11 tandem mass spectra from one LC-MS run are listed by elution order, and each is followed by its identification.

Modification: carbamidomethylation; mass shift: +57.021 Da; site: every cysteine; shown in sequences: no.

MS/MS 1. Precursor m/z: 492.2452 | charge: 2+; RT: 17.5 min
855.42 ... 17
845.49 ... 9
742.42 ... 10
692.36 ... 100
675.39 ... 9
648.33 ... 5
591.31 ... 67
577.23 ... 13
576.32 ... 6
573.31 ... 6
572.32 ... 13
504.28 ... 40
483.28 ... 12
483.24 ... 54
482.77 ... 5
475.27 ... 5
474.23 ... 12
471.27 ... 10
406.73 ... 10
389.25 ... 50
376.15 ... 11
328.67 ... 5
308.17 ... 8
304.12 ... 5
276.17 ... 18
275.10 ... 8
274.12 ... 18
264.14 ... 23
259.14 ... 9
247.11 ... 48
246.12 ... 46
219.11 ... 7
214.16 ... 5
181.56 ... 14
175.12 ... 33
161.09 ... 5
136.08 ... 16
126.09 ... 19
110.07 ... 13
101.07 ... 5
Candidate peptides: {"QYTSDITR": "99%"}
Elemental formula: C41H66N12O16; Calculated mass: 982.4720 Da; Precursor error: +3.9 ppm; Intensity explained: 64%; From protein: Uncharacterized peptidase YFR006W (YFR006W, P43590)
Identified fragments:
855.42 ... 17 "y7+"
845.49 ... 9 "unknown"
742.42 ... 10 "unknown"
692.36 ... 100 "y6+"
675.39 ... 9 "unknown"
648.33 ... 5 "unknown"
591.31 ... 67 "y5+"
577.23 ... 13 "b5-H2O+"
576.32 ... 6 "unknown"
573.31 ... 6 "y5-H2O+"
572.32 ... 13 "unknown"
504.28 ... 40 "y4+"
483.28 ... 12 "unknown"
483.24 ... 54 "precursor-H2O++"
482.77 ... 5 "unknown"
475.27 ... 5 "unknown"
474.23 ... 12 "unknown"
471.27 ... 10 "unknown"
406.73 ... 10 "unknown"
389.25 ... 50 "y3+"
376.15 ... 11 "b3-NH3+"
328.67 ... 5 "unknown"
308.17 ... 8 "unknown"
304.12 ... 5 "int(TSD)"
276.17 ... 18 "y2+"
275.10 ... 8 "b2-NH3+"
274.12 ... 18 "b2-H2O+"
264.14 ... 23 "a2+"
259.14 ... 9 "y2-NH3+"
247.11 ... 48 "unknown"
246.12 ... 46 "unknown"
219.11 ... 7 "unknown"
214.16 ... 5 "unknown"
181.56 ... 14 "unknown"
175.12 ... 33 "y1+"
161.09 ... 5 "unknown"
136.08 ... 16 "imm. Y"
126.09 ... 19 "unknown"
110.07 ... 13 "unknown"
101.07 ... 5 "a1+"

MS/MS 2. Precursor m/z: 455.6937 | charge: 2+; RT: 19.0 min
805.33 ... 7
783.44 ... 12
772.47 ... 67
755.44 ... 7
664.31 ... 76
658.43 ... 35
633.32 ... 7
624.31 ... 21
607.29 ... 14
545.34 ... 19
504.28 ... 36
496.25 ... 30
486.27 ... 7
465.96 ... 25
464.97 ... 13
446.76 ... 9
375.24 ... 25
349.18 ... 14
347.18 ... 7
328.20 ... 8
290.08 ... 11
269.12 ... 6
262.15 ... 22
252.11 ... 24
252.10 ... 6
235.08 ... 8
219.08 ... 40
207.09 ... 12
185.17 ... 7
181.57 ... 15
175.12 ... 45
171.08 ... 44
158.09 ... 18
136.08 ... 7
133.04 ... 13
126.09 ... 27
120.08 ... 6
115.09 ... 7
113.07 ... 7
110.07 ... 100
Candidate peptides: {"DMCEISR": "99%"}
Elemental formula: C34H59N11O14S2; Calculated mass: 909.3684 Da; Precursor error: +4.8 ppm; Intensity explained: 32%; From protein: General negative regulator of transcription subunit 3 (NOT3, P06102)
Identified fragments:
805.33 ... 7 "unknown"
783.44 ... 12 "unknown"
772.47 ... 67 "unknown"
755.44 ... 7 "unknown"
664.31 ... 76 "y5+"
658.43 ... 35 "unknown"
633.32 ... 7 "unknown"
624.31 ... 21 "unknown"
607.29 ... 14 "unknown"
545.34 ... 19 "unknown"
504.28 ... 36 "y4+"
496.25 ... 30 "unknown"
486.27 ... 7 "y4-H2O+"
465.96 ... 25 "unknown"
464.97 ... 13 "unknown"
446.76 ... 9 "unknown"
375.24 ... 25 "y3+"
349.18 ... 14 "unknown"
347.18 ... 7 "unknown"
328.20 ... 8 "unknown"
290.08 ... 11 "unknown"
269.12 ... 6 "unknown"
262.15 ... 22 "y2+"
252.11 ... 24 "unknown"
252.10 ... 6 "unknown"
235.08 ... 8 "unknown"
219.08 ... 40 "a2+"
207.09 ... 12 "unknown"
185.17 ... 7 "unknown"
181.57 ... 15 "unknown"
175.12 ... 45 "y1+"
171.08 ... 44 "unknown"
158.09 ... 18 "y1-NH3+"
136.08 ... 7 "unknown"
133.04 ... 13 "imm. C(cam)"
126.09 ... 27 "unknown"
120.08 ... 6 "unknown"
115.09 ... 7 "unknown"
113.07 ... 7 "unknown"
110.07 ... 100 "unknown"

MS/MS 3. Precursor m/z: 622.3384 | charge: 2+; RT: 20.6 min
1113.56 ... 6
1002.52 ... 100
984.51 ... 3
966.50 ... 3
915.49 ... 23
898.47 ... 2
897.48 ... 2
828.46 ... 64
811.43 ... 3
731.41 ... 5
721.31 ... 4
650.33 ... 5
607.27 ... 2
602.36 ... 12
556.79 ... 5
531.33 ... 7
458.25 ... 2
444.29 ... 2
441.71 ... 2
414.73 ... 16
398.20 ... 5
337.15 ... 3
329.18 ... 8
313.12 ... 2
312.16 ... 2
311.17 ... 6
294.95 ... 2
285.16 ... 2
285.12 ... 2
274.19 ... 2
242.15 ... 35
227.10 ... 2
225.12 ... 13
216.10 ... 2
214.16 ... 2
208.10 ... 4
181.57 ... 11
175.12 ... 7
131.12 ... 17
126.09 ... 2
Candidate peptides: {"LQSSPEASK[Acetyl]VR": "99%"}
Elemental formula: C52H90N16O19; Calculated mass: 1242.6568 Da; Precursor error: +4.4 ppm; Intensity explained: 85%; From protein: Inner nuclear membrane protein HEH2 (HEH2, Q03281)
Identified fragments:
1113.56 ... 6 "y10-NH3+"
1002.52 ... 100 "y9+"
984.51 ... 3 "y9-H2O+"
966.50 ... 3 "unknown"
915.49 ... 23 "y8+"
898.47 ... 2 "y8-NH3+"
897.48 ... 2 "y8-H2O+"
828.46 ... 64 "y7+"
811.43 ... 3 "y7-NH3+"
731.41 ... 5 "y6+"
721.31 ... 4 "unknown"
650.33 ... 5 "unknown"
607.27 ... 2 "unknown"
602.36 ... 12 "y5+"
556.79 ... 5 "y10-H2O++"
531.33 ... 7 "y4+"
458.25 ... 2 "y8++"
444.29 ... 2 "y3+"
441.71 ... 2 "unknown"
414.73 ... 16 "y7++"
398.20 ... 5 "b4-H2O+"
337.15 ... 3 "unknown"
329.18 ... 8 "b3+"
313.12 ... 2 "unknown"
312.16 ... 2 "b3-NH3+"
311.17 ... 6 "b3-H2O+"
294.95 ... 2 "unknown"
285.16 ... 2 "unknown"
285.12 ... 2 "unknown"
274.19 ... 2 "y2+"
242.15 ... 35 "b2+"
227.10 ... 2 "int(PE)"
225.12 ... 13 "b2-NH3+"
216.10 ... 2 "int(QS)"
214.16 ... 2 "a2+"
208.10 ... 4 "unknown"
181.57 ... 11 "unknown"
175.12 ... 7 "y1+"
131.12 ... 17 "unknown"
126.09 ... 2 "imm. K(ac)-NH3"

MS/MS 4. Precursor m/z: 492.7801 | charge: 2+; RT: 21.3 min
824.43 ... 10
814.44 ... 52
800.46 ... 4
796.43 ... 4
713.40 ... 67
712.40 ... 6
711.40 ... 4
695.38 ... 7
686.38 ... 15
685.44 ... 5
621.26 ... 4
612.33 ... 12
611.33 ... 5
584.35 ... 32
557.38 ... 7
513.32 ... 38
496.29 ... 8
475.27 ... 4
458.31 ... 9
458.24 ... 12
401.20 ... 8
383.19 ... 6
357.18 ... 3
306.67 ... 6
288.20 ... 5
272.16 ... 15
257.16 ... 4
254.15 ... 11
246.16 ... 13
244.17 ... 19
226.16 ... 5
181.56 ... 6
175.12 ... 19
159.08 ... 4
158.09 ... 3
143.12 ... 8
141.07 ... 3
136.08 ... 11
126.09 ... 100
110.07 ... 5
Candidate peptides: {"K[Acetyl]TEAPQLR": "99%"}
Elemental formula: C42H73N13O14; Calculated mass: 983.5400 Da; Precursor error: +5.7 ppm; Intensity explained: 73%; From protein: Casein kinase I homolog 1 (YCK1, P23291)
Identified fragments:
824.43 ... 10 "unknown"
814.44 ... 52 "y7+"
800.46 ... 4 "unknown"
796.43 ... 4 "y7-H2O+"
713.40 ... 67 "y6+"
712.40 ... 6 "unknown"
711.40 ... 4 "unknown"
695.38 ... 7 "y6-H2O+"
686.38 ... 15 "unknown"
685.44 ... 5 "unknown"
621.26 ... 4 "unknown"
612.33 ... 12 "unknown"
611.33 ... 5 "unknown"
584.35 ... 32 "y5+"
557.38 ... 7 "unknown"
513.32 ... 38 "y4+"
496.29 ... 8 "y4-NH3+"
475.27 ... 4 "unknown"
458.31 ... 9 "unknown"
458.24 ... 12 "unknown"
401.20 ... 8 "b3+"
383.19 ... 6 "b3-H2O+"
357.18 ... 3 "unknown"
306.67 ... 6 "unknown"
288.20 ... 5 "y2+"
272.16 ... 15 "b2+"
257.16 ... 4 "y4++"
254.15 ... 11 "b2-H2O+"
246.16 ... 13 "unknown"
244.17 ... 19 "a2+"
226.16 ... 5 "unknown"
181.56 ... 6 "unknown"
175.12 ... 19 "y1+"
159.08 ... 4 "unknown"
158.09 ... 3 "y1-NH3+"
143.12 ... 8 "a1+"
141.07 ... 3 "unknown"
136.08 ... 11 "unknown"
126.09 ... 100 "imm. K(ac)-NH3"
110.07 ... 5 "unknown"

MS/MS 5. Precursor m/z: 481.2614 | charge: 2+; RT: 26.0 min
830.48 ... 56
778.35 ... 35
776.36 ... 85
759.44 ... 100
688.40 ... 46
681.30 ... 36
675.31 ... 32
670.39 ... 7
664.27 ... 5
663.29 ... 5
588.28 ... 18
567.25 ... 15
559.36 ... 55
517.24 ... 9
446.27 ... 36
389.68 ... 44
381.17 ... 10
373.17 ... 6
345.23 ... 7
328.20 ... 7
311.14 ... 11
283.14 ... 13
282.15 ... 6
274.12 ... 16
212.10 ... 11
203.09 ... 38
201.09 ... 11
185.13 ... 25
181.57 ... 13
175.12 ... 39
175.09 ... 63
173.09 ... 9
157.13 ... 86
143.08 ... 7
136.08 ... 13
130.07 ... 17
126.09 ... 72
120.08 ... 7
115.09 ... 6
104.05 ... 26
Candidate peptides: {"MAAELTK[Acetyl]R": "99%"}
Elemental formula: C40H72N12O13S; Calculated mass: 960.5063 Da; Precursor error: +2.1 ppm; Intensity explained: 54%; From protein: Dimethyladenosine transferase (DIM1, P41819)
Identified fragments:
830.48 ... 56 "y7+"
778.35 ... 35 "unknown"
776.36 ... 85 "unknown"
759.44 ... 100 "y6+"
688.40 ... 46 "y5+"
681.30 ... 36 "unknown"
675.31 ... 32 "unknown"
670.39 ... 7 "y5-H2O+"
664.27 ... 5 "unknown"
663.29 ... 5 "unknown"
588.28 ... 18 "unknown"
567.25 ... 15 "unknown"
559.36 ... 55 "y4+"
517.24 ... 9 "unknown"
446.27 ... 36 "y3+"
389.68 ... 44 "unknown"
381.17 ... 10 "unknown"
373.17 ... 6 "unknown"
345.23 ... 7 "y2+"
328.20 ... 7 "y2-NH3+"
311.14 ... 11 "unknown"
283.14 ... 13 "unknown"
282.15 ... 6 "unknown"
274.12 ... 16 "b3+"
212.10 ... 11 "unknown"
203.09 ... 38 "b2+"
201.09 ... 11 "int(AE)"
185.13 ... 25 "unknown"
181.57 ... 13 "unknown"
175.12 ... 39 "y1+"
175.09 ... 63 "a2+"
173.09 ... 9 "int(AE-CO)"
157.13 ... 86 "unknown"
143.08 ... 7 "int(AA)"
136.08 ... 13 "unknown"
130.07 ... 17 "unknown"
126.09 ... 72 "imm. K(ac)-NH3"
120.08 ... 7 "unknown"
115.09 ... 6 "int(AA-CO)"
104.05 ... 26 "imm. M"

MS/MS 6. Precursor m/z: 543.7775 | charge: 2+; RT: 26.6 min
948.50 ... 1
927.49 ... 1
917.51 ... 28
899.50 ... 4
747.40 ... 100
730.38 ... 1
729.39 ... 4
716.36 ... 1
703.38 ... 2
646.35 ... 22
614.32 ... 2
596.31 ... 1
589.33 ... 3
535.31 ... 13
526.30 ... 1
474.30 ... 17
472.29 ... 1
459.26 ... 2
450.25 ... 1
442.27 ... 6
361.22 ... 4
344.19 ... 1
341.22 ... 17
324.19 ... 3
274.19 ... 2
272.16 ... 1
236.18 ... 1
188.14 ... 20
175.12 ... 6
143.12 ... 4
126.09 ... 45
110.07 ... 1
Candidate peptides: {"ELQEDSPIR": "90%"}
Elemental formula: C45H75N13O18; Calculated mass: 1085.5353 Da; Precursor error: +4.7 ppm; Intensity explained: 3%; From protein: ATPase histone chaperone YTA7 (YTA7, P40340)
Identified fragments:
948.50 ... 1 "unknown"
927.49 ... 1 "unknown"
917.51 ... 28 "unknown"
899.50 ... 4 "unknown"
747.40 ... 100 "unknown"
730.38 ... 1 "unknown"
729.39 ... 4 "unknown"
716.36 ... 1 "y6+"
703.38 ... 2 "unknown"
646.35 ... 22 "unknown"
614.32 ... 2 "unknown"
596.31 ... 1 "unknown"
589.33 ... 3 "unknown"
535.31 ... 13 "unknown"
526.30 ... 1 "unknown"
474.30 ... 17 "unknown"
472.29 ... 1 "y4+"
459.26 ... 2 "unknown"
450.25 ... 1 "unknown"
442.27 ... 6 "unknown"
361.22 ... 4 "unknown"
344.19 ... 1 "unknown"
341.22 ... 17 "unknown"
324.19 ... 3 "unknown"
274.19 ... 2 "unknown"
272.16 ... 1 "unknown"
236.18 ... 1 "unknown"
188.14 ... 20 "unknown"
175.12 ... 6 "y1+"
143.12 ... 4 "unknown"
126.09 ... 45 "unknown"
110.07 ... 1 "unknown"

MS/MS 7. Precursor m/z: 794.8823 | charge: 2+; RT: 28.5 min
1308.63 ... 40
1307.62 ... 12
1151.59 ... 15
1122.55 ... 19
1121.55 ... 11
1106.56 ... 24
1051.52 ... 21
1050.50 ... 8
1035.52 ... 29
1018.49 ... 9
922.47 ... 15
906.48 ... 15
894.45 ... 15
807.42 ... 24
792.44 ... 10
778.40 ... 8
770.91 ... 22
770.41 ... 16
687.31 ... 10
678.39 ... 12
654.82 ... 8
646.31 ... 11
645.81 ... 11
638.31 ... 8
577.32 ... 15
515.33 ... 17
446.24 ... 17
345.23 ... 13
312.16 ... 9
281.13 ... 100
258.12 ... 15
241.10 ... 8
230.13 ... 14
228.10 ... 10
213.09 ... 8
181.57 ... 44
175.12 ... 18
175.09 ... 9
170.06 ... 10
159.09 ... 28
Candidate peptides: {"AQHMK[Acetyl]NIYDPSSR": "90%"}
Elemental formula: C67H105N21O22S; Calculated mass: 1587.7464 Da; Precursor error: +2.3 ppm; Intensity explained: 8%; From protein: Proteasome activator BLM10 (BLM10, P43583)
Identified fragments:
1308.63 ... 40 "unknown"
1307.62 ... 12 "unknown"
1151.59 ... 15 "unknown"
1122.55 ... 19 "unknown"
1121.55 ... 11 "y9+"
1106.56 ... 24 "unknown"
1051.52 ... 21 "unknown"
1050.50 ... 8 "unknown"
1035.52 ... 29 "unknown"
1018.49 ... 9 "unknown"
922.47 ... 15 "unknown"
906.48 ... 15 "unknown"
894.45 ... 15 "unknown"
807.42 ... 24 "unknown"
792.44 ... 10 "unknown"
778.40 ... 8 "unknown"
770.91 ... 22 "unknown"
770.41 ... 16 "unknown"
687.31 ... 10 "unknown"
678.39 ... 12 "unknown"
654.82 ... 8 "unknown"
646.31 ... 11 "unknown"
645.81 ... 11 "unknown"
638.31 ... 8 "b5+"
577.32 ... 15 "unknown"
515.33 ... 17 "unknown"
446.24 ... 17 "y4+"
345.23 ... 13 "unknown"
312.16 ... 9 "unknown"
281.13 ... 100 "unknown"
258.12 ... 15 "unknown"
241.10 ... 8 "unknown"
230.13 ... 14 "unknown"
228.10 ... 10 "unknown"
213.09 ... 8 "unknown"
181.57 ... 44 "unknown"
175.12 ... 18 "y1+"
175.09 ... 9 "unknown"
170.06 ... 10 "unknown"
159.09 ... 28 "unknown"

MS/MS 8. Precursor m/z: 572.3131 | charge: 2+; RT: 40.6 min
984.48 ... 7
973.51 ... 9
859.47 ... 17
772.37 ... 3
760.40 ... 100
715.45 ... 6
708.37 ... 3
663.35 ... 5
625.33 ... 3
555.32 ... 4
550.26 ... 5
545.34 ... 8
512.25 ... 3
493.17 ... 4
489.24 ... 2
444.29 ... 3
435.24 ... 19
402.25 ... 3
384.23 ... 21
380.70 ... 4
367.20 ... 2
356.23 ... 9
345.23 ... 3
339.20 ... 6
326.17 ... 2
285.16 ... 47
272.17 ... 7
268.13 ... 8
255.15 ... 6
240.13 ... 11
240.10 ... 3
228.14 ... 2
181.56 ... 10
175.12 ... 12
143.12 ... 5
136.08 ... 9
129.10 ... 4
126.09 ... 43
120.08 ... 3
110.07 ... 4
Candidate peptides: {"K[Acetyl]NVPIDYPR": "99%"}
Elemental formula: C52H82N14O15; Calculated mass: 1142.6084 Da; Precursor error: +2.8 ppm; Intensity explained: 79%; From protein: Protein BCH2 (BCH2, P36122)
Identified fragments:
984.48 ... 7 "unknown"
973.51 ... 9 "y8+"
859.47 ... 17 "y7+"
772.37 ... 3 "unknown"
760.40 ... 100 "y6+"
715.45 ... 6 "unknown"
708.37 ... 3 "unknown"
663.35 ... 5 "y5+"
625.33 ... 3 "unknown"
555.32 ... 4 "unknown"
550.26 ... 5 "y4+"
545.34 ... 8 "unknown"
512.25 ... 3 "unknown"
493.17 ... 4 "unknown"
489.24 ... 2 "int(PIDY)"
444.29 ... 3 "unknown"
435.24 ... 19 "y3+"
402.25 ... 3 "unknown"
384.23 ... 21 "b3+"
380.70 ... 4 "y6++"
367.20 ... 2 "b3-NH3+"
356.23 ... 9 "a3+"
345.23 ... 3 "unknown"
339.20 ... 6 "unknown"
326.17 ... 2 "int(PID)"
285.16 ... 47 "b2+"
272.17 ... 7 "y2+"
268.13 ... 8 "b2-NH3+"
255.15 ... 6 "y2-NH3+"
240.13 ... 11 "unknown"
240.10 ... 3 "unknown"
228.14 ... 2 "unknown"
181.56 ... 10 "unknown"
175.12 ... 12 "y1+"
143.12 ... 5 "a1+"
136.08 ... 9 "imm. Y"
129.10 ... 4 "unknown"
126.09 ... 43 "imm. K(ac)-NH3"
120.08 ... 3 "unknown"
110.07 ... 4 "unknown"

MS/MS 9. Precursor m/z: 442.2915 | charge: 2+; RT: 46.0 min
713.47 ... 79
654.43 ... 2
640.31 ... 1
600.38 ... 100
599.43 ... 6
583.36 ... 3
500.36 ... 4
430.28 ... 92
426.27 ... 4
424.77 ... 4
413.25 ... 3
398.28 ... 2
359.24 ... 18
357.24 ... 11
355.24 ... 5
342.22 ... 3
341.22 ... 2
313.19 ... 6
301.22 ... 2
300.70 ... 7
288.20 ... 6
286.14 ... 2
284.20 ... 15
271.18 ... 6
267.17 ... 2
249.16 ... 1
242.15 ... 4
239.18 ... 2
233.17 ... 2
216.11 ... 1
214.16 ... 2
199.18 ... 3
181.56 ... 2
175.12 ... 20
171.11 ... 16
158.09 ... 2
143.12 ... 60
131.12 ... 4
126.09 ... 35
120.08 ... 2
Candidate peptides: {"GLLK[Acetyl]AAIR": "99%"}
Elemental formula: C40H74N12O10; Calculated mass: 882.5651 Da; Precursor error: +3.8 ppm; Intensity explained: 92%; From protein: Pyruvate dehydrogenase E1 component subunit beta, mitochondrial (PDB1, P32473)
Identified fragments:
713.47 ... 79 "y6+"
654.43 ... 2 "unknown"
640.31 ... 1 "unknown"
600.38 ... 100 "y5+"
599.43 ... 6 "unknown"
583.36 ... 3 "y5-NH3+"
500.36 ... 4 "unknown"
430.28 ... 92 "y4+"
426.27 ... 4 "int(LK[Acetyl]AA)"
424.77 ... 4 "unknown"
413.25 ... 3 "y4-NH3+"
398.28 ... 2 "unknown"
359.24 ... 18 "y3+"
357.24 ... 11 "y6++"
355.24 ... 5 "b7++"
342.22 ... 3 "y3-NH3+"
341.22 ... 2 "unknown"
313.19 ... 6 "int(K[Acetyl]AA)"
301.22 ... 2 "unknown"
300.70 ... 7 "y5++"
288.20 ... 6 "y2+"
286.14 ... 2 "unknown"
284.20 ... 15 "b3+"
271.18 ... 6 "y2-NH3+"
267.17 ... 2 "unknown"
249.16 ... 1 "unknown"
242.15 ... 4 "int(K[Acetyl]A)"
239.18 ... 2 "unknown"
233.17 ... 2 "unknown"
216.11 ... 1 "unknown"
214.16 ... 2 "int(K[Acetyl]A-CO)"
199.18 ... 3 "unknown"
181.56 ... 2 "unknown"
175.12 ... 20 "y1+"
171.11 ... 16 "b2+"
158.09 ... 2 "y1-NH3+"
143.12 ... 60 "a2+"
131.12 ... 4 "unknown"
126.09 ... 35 "imm. K(ac)-NH3"
120.08 ... 2 "unknown"

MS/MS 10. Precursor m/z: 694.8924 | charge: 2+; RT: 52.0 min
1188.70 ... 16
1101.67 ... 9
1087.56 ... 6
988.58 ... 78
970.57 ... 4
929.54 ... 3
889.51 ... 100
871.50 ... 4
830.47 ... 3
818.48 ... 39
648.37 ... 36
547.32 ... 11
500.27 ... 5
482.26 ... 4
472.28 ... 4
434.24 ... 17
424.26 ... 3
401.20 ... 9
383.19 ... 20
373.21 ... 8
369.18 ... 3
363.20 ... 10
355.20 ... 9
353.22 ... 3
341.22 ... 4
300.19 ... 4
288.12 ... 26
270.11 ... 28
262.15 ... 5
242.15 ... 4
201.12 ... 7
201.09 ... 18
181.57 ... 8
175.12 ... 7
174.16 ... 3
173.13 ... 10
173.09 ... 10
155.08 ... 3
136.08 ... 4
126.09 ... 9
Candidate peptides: {"AESIVAK[Acetyl]TLATSR": "99%"}
Elemental formula: C59H105N17O21; Calculated mass: 1387.7671 Da; Precursor error: +2.3 ppm; Intensity explained: 91%; From protein: Ribosome biogenesis protein RLP7 (RLP7, P40693)
Identified fragments:
1188.70 ... 16 "y11+"
1101.67 ... 9 "y10+"
1087.56 ... 6 "unknown"
988.58 ... 78 "y9+"
970.57 ... 4 "y9-H2O+"
929.54 ... 3 "unknown"
889.51 ... 100 "y8+"
871.50 ... 4 "y8-H2O+"
830.47 ... 3 "unknown"
818.48 ... 39 "y7+"
648.37 ... 36 "y6+"
547.32 ... 11 "y5+"
500.27 ... 5 "b5+"
482.26 ... 4 "b5-H2O+"
472.28 ... 4 "a5+"
434.24 ... 17 "y4+"
424.26 ... 3 "unknown"
401.20 ... 9 "b4+"
383.19 ... 20 "b4-H2O+"
373.21 ... 8 "a4+"
369.18 ... 3 "unknown"
363.20 ... 10 "y3+"
355.20 ... 9 "unknown"
353.22 ... 3 "unknown"
341.22 ... 4 "int(VAK[Acetyl])"
300.19 ... 4 "int(SIV)"
288.12 ... 26 "b3+"
270.11 ... 28 "b3-H2O+"
262.15 ... 5 "y2+"
242.15 ... 4 "int(AK[Acetyl])"
201.12 ... 7 "int(SI)"
201.09 ... 18 "b2+"
181.57 ... 8 "unknown"
175.12 ... 7 "y1+"
174.16 ... 3 "unknown"
173.13 ... 10 "int(SI-CO)"
173.09 ... 10 "a2+"
155.08 ... 3 "unknown"
136.08 ... 4 "unknown"
126.09 ... 9 "imm. K(ac)-NH3"

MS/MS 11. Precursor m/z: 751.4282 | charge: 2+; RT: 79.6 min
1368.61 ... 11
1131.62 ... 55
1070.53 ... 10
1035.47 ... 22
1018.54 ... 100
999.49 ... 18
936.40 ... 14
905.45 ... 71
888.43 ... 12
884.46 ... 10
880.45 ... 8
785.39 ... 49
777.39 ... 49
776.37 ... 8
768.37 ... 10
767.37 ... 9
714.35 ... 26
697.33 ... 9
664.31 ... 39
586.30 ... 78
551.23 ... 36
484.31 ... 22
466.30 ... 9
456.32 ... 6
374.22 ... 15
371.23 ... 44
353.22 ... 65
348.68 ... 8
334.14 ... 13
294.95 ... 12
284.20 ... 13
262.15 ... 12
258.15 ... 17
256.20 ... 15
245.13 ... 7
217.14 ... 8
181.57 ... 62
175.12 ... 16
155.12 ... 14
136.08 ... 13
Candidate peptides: {"LSK[Acetyl]LLQLICESR": "98%"}
Elemental formula: C65H116N18O20S; Calculated mass: 1500.8334 Da; Precursor error: +5.6 ppm; Intensity explained: 57%; From protein: ATP-dependent RNA helicase DBP6 (DBP6, P53734)
Identified fragments:
1368.61 ... 11 "unknown"
1131.62 ... 55 "y9+"
1070.53 ... 10 "unknown"
1035.47 ... 22 "unknown"
1018.54 ... 100 "y8+"
999.49 ... 18 "unknown"
936.40 ... 14 "unknown"
905.45 ... 71 "y7+"
888.43 ... 12 "y7-NH3+"
884.46 ... 10 "unknown"
880.45 ... 8 "unknown"
785.39 ... 49 "unknown"
777.39 ... 49 "y6+"
776.37 ... 8 "unknown"
768.37 ... 10 "unknown"
767.37 ... 9 "unknown"
714.35 ... 26 "unknown"
697.33 ... 9 "unknown"
664.31 ... 39 "y5+"
586.30 ... 78 "unknown"
551.23 ... 36 "y4+"
484.31 ... 22 "b4+"
466.30 ... 9 "b4-H2O+"
456.32 ... 6 "a4+"
374.22 ... 15 "unknown"
371.23 ... 44 "b3+"
353.22 ... 65 "b3-H2O+"
348.68 ... 8 "unknown"
334.14 ... 13 "unknown"
294.95 ... 12 "unknown"
284.20 ... 13 "int(K[Acetyl]L)"
262.15 ... 12 "y2+"
258.15 ... 17 "int(SK[Acetyl])"
256.20 ... 15 "int(K[Acetyl]L-CO)"
245.13 ... 7 "unknown"
217.14 ... 8 "unknown"
181.57 ... 62 "unknown"
175.12 ... 16 "y1+"
155.12 ... 14 "unknown"
136.08 ... 13 "unknown"

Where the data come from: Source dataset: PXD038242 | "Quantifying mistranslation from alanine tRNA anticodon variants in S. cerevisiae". Species sampled: Saccharomyces cerevisiae. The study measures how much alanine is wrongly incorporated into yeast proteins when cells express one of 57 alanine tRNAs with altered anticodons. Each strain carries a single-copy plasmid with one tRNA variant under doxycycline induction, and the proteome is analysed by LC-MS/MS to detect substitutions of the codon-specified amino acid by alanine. The proteins had been digested by trypsin. Measured on Orbitrap Eclipse (HCD).